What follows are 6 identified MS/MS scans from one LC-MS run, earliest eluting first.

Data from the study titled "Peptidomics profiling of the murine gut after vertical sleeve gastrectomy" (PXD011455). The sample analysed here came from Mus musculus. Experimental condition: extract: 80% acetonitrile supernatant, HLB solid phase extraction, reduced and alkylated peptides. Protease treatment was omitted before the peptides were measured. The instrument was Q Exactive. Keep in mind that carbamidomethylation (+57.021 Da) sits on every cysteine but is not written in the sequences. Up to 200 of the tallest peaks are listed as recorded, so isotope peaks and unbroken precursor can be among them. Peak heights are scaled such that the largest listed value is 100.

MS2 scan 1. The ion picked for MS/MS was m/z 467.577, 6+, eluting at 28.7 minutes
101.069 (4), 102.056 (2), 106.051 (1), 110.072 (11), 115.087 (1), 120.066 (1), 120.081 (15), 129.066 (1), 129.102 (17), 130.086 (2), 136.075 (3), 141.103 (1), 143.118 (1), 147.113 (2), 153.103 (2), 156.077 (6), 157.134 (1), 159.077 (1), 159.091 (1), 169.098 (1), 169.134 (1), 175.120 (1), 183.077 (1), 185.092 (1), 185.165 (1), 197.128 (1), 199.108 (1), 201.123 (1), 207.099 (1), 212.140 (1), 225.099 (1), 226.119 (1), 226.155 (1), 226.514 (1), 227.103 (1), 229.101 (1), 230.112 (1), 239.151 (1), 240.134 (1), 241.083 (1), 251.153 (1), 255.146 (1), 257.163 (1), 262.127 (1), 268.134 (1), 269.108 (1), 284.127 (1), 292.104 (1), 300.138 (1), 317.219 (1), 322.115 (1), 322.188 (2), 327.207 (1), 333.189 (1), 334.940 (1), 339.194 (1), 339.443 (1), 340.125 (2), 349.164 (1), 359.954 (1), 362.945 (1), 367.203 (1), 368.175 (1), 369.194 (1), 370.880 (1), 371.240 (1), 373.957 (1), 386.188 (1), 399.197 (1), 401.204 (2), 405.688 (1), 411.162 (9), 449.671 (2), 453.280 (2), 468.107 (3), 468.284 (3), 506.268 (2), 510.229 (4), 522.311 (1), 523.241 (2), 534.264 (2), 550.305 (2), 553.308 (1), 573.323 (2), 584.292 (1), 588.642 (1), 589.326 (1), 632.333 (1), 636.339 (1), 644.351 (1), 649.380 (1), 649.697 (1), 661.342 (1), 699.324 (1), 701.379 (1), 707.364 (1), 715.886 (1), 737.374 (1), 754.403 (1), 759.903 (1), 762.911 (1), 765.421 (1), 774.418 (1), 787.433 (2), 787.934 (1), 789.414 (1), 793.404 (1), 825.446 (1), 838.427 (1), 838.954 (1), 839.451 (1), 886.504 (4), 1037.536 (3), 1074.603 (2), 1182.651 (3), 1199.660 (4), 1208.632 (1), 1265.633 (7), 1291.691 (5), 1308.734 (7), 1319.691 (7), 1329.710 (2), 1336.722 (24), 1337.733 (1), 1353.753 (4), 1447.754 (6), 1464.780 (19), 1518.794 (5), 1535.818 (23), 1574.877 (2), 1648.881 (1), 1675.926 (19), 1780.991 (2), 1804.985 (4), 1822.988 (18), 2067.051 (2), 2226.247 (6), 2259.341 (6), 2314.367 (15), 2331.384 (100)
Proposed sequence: KQKTQNFRPAHQAPMAQTTIHMVH
ID confidence: 0.90
Also possible: nothing close
Assignments:
ion	m/z
imm H	110.07
imm F	120.08
y1	156.08
b2-H2O	239.15
b2-NH3	240.13
y2	255.15
b2	257.16
y4^2	262.13
internal APM	300.14
y3-H2O	368.18
y6^2	369.19
y3	386.19
y4	523.24
b15^3	588.64
y5	636.34
y6	737.37
b13-NH3^2	759.90
y7	838.43
y9	1037.54
b10-NH3	1182.65
b10	1199.66
y11	1265.63
a11	1308.73
b11-NH3	1319.69
b11	1336.72
b11 13C	1337.73
b12-NH3	1447.75
b12	1464.78
b13-NH3	1518.79
b13	1535.82

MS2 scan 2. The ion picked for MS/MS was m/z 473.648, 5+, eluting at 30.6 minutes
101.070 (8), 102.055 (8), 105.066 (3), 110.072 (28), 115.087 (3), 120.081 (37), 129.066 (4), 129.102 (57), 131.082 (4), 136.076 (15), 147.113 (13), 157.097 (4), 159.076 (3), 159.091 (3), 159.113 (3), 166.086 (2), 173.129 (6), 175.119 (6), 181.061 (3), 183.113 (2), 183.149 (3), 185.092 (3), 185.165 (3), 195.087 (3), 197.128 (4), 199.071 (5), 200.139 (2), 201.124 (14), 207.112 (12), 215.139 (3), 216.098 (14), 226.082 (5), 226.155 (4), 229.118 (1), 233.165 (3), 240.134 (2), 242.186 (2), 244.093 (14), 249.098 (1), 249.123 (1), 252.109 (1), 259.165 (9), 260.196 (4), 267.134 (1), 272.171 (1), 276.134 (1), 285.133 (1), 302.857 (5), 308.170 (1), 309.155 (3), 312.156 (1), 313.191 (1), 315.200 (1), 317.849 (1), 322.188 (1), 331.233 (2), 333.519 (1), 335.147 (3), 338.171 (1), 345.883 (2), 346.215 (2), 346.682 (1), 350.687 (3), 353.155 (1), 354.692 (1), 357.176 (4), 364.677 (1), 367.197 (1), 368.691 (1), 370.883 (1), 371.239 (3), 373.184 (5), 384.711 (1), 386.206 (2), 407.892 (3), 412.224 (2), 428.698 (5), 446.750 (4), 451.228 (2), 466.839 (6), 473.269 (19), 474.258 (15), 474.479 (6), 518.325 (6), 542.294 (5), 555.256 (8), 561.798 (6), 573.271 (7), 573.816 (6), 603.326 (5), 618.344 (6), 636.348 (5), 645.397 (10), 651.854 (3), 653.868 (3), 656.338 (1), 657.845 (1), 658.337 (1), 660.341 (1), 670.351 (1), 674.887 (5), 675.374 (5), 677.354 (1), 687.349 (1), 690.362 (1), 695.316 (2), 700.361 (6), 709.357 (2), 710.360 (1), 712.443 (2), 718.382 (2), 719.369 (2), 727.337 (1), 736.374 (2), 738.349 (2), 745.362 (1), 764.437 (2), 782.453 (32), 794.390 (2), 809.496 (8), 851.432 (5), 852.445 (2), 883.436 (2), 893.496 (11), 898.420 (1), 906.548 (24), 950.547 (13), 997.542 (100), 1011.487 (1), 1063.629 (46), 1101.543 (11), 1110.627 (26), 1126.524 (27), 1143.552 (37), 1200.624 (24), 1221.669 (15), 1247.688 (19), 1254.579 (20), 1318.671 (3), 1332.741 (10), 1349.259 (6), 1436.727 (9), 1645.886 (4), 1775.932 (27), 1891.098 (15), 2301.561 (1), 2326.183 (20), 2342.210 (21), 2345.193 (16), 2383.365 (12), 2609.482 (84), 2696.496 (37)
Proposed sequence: NEIKNHFQDQISQHGKEAIK
ID confidence: 0.99
Also possible: nothing close
Assignments:
ion	m/z
imm Q	101.07
imm E	102.06
imm H	110.07
imm F	120.08
y1-H2O	129.10
y1	147.11
a2	216.10
b2-H2O	226.08
y2-H2O	242.19
b2	244.09
y2	260.20
y3	331.23
internal SQH-H2O	335.15
internal SQH	353.16
b3	357.18
b6^2	368.69
y10^3	370.88
internal GKEA	386.21
y8-H2O^2	446.75
b9-NH3^2	555.26
y6	645.40
y12^2	677.35
b6	736.37
y7-H2O	764.44
y7	782.45
b7	883.44
y9	997.54
y10	1110.63
b9	1126.52
y11-NH3	1221.67
b10	1254.58

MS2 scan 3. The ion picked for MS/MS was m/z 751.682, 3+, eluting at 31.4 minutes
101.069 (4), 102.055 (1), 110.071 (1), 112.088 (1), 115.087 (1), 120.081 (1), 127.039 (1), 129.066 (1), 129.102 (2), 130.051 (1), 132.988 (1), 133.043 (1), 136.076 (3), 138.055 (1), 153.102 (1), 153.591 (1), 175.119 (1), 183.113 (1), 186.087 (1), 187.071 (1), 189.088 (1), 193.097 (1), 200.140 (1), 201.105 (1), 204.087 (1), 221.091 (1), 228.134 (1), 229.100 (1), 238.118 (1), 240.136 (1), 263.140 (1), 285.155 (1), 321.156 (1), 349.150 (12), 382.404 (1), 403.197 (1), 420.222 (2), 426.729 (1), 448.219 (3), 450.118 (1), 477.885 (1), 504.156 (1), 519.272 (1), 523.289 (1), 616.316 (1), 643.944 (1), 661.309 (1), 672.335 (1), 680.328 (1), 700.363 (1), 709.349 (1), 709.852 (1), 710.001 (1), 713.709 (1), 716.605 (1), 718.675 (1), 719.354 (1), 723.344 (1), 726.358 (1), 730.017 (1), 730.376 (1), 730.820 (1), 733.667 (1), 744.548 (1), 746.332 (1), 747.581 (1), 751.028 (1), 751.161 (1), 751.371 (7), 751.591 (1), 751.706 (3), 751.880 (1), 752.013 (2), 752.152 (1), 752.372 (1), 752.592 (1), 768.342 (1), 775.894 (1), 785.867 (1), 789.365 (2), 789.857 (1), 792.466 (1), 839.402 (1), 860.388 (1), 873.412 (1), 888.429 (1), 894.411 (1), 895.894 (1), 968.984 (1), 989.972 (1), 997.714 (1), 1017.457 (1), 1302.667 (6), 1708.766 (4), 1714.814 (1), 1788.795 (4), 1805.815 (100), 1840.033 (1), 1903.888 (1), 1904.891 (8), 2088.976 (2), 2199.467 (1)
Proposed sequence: YGQVPMCDAGEQCAVRKGAR
ID confidence: 0.90
Also possible: nothing close
Assignments:
ion	m/z
imm E	102.06
internal AG	129.07
imm C(cam)	133.04
imm Y	136.08
y1	175.12
internal GQ	186.09
internal DA	187.07
a2	193.10
internal QV-CO	200.14
internal PM-CO	201.11
b2	221.09
internal QV	228.13
internal PM	229.10
internal GQV	285.16
a3	321.16
b3	349.15
a4	420.22
b4	448.22
internal PMCD	504.16
y9^2	523.29
y11^2	616.32
y13^2	709.35
y13^2 13C	709.85
y14^2	789.37
y16-H2O^2	894.41
y12	1302.67
y15	1708.77
y16-NH3	1788.80
y16	1805.82
y17	1904.89

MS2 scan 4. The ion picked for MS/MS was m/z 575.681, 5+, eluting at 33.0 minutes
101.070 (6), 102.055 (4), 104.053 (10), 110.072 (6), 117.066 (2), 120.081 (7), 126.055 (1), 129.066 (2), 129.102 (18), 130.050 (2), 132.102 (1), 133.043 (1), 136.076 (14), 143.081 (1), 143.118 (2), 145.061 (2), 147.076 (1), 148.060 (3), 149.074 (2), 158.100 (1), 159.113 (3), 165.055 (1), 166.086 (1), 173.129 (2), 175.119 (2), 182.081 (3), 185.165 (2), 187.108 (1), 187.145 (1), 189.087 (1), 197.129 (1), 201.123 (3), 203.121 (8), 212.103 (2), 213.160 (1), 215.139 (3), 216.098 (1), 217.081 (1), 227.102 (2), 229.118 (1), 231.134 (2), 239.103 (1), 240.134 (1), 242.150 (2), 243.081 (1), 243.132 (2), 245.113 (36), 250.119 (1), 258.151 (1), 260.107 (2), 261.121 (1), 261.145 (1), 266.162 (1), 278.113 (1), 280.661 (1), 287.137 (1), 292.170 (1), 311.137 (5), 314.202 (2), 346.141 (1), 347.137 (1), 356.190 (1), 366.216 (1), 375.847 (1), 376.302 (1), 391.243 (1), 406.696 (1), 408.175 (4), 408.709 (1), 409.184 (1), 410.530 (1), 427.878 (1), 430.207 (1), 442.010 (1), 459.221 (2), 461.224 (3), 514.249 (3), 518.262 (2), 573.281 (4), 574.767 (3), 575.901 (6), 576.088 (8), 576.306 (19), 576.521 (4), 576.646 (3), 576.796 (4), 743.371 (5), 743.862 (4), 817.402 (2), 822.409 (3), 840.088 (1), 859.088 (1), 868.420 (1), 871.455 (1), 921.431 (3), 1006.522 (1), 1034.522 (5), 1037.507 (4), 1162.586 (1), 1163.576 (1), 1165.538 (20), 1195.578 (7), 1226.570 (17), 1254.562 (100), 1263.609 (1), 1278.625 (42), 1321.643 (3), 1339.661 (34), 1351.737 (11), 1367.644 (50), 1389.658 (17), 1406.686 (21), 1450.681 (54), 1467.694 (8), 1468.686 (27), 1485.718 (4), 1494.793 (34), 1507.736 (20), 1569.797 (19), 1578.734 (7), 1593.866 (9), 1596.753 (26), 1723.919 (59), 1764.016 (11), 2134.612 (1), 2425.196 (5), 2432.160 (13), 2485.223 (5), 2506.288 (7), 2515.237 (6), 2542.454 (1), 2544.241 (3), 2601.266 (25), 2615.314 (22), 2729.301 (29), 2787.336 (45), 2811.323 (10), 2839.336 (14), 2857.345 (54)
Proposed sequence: SGERLCHREEITQLQCRAKNYPE
ID confidence: 0.99
Also possible: nothing close
Assignments:
ion	m/z
imm Q	101.07
imm E	102.06
imm H	110.07
a2	117.07
y1-H2O	130.05
imm C(cam)	133.04
imm Y	136.08
b2	145.06
y1	148.06
internal IT-CO	187.15
internal IT-H2O	197.13
internal IT	215.14
y2-H2O	227.10
internal QL	242.15
internal EI	243.13
y2	245.11
internal NY-CO	250.12
internal YP	261.12
internal NY	278.11
b9^3	375.85
y3	408.18
b4	430.21
y9	1165.54
a10	1226.57
b10	1254.56
y10	1278.63
b11	1367.64
y11-NH3	1389.66
y11	1406.69
b12-H2O	1450.68
b12	1468.69
y12	1507.74
b13-H2O	1578.73
b13	1596.75
y20	2601.27
y22	2787.34

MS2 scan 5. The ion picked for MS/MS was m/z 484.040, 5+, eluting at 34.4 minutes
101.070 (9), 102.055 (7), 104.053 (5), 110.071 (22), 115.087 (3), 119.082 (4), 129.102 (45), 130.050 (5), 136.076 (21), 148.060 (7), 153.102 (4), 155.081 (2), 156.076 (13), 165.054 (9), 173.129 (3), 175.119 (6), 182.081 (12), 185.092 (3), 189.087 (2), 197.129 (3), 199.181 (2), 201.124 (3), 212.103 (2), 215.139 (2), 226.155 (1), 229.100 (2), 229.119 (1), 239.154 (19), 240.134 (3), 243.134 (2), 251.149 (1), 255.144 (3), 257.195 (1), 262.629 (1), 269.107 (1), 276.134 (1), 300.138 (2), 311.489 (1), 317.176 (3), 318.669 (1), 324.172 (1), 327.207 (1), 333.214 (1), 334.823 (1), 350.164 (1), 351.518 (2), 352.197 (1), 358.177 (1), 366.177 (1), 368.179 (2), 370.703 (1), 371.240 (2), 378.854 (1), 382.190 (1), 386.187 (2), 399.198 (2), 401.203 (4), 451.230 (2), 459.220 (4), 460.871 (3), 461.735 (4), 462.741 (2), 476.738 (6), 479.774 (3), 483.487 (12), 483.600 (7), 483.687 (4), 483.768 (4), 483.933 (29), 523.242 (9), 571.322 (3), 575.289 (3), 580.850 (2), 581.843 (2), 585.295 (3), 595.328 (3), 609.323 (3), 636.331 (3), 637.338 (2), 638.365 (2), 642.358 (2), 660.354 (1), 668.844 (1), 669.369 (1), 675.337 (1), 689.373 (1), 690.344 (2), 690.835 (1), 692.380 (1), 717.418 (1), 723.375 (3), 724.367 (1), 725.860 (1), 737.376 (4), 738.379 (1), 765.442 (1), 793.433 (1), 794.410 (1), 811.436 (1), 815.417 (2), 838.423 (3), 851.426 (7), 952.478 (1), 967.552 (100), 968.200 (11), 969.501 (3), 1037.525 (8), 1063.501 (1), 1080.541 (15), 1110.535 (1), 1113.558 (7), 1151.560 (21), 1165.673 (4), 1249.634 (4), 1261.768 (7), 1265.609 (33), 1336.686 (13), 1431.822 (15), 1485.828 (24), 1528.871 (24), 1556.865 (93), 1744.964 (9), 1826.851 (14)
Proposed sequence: TQNFRPAHQAPMAQTTIHMVH
ID confidence: 0.99
Also possible: nothing close
Assignments:
ion	m/z
imm Q	101.07
imm M	104.05
imm H	110.07
y1	156.08
b2-H2O	212.10
y2	255.14
internal APM	300.14
y5^2	318.67
b5^2	324.17
internal TIH	352.20
internal IHM	382.19
y3	386.19
b7-H2O^2	399.20
b8^2	476.74
y4	523.24
y5	636.33
y5 13C	637.34
b12^2	690.34
b13^2	725.86
y6	737.38
y6 13C	738.38
b7	815.42
y7	838.42
b8	952.48
y9	1037.53
b9-NH3	1063.50
b9	1080.54
b10	1151.56
y11	1265.61

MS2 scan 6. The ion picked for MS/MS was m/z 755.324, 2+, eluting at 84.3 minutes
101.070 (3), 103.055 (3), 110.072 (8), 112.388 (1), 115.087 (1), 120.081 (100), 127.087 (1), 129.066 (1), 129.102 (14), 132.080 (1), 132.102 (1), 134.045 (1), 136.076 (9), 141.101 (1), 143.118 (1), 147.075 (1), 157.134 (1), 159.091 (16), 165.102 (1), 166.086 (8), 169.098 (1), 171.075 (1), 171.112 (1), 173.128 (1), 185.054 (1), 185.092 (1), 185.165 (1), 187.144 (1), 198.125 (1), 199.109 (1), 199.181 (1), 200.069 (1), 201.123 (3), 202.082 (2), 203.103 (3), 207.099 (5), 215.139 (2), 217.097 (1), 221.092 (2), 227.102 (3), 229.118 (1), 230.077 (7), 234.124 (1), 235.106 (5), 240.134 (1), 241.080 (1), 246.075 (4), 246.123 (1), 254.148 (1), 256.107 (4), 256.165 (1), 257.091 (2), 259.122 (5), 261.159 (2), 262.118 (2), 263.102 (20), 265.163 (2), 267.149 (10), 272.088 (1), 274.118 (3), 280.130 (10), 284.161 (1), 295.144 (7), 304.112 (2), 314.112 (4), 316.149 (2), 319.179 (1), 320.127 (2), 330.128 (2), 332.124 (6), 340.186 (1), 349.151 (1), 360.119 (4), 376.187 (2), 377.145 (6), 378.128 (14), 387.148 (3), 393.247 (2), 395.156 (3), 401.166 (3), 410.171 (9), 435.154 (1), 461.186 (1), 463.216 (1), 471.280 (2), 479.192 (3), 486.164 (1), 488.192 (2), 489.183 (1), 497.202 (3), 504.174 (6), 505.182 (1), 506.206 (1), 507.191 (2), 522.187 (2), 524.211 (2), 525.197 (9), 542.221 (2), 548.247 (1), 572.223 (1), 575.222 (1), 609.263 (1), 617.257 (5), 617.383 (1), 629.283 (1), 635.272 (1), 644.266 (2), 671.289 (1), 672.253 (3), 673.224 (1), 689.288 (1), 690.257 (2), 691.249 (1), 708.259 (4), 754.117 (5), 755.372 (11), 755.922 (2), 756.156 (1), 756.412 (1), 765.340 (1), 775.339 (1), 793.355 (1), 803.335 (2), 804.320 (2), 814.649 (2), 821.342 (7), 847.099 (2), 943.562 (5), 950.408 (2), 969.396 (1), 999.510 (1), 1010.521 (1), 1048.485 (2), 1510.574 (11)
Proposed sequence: WSMTSDIFFDNF
ID confidence: 0.99
Also possible: nothing close
Assignments:
ion	m/z
imm F	120.08
imm W	159.09
y1	166.09
internal DI-CO	201.12
internal DN-CO	202.08
internal DI	229.12
internal DN	230.08
a2	246.12
b2-H2O	256.11
internal IF	261.16
y2-H2O	262.12
y2-NH3	263.10
internal FF-CO	267.15
b2	274.12
y2	280.13
internal FF	295.14
internal TSD	304.11
internal SDI	316.15
internal SMT	320.13
internal DIF	376.19
y3-H2O	377.15
y3-NH3	378.13
b3-H2O	387.15
y3	395.16
internal FFD	410.17
internal MTSD	435.15
internal SDIF	463.22
b4-H2O	488.19
b4	506.21
y4-H2O	524.21
y4-NH3	525.20
y4	542.22
b5-H2O	575.22
y5-H2O	671.29
y5-NH3	672.25
y5	689.29
b6-H2O	690.26
b6	708.26
a7	793.36
b7-H2O	803.34
b7	821.34
b8-H2O	950.41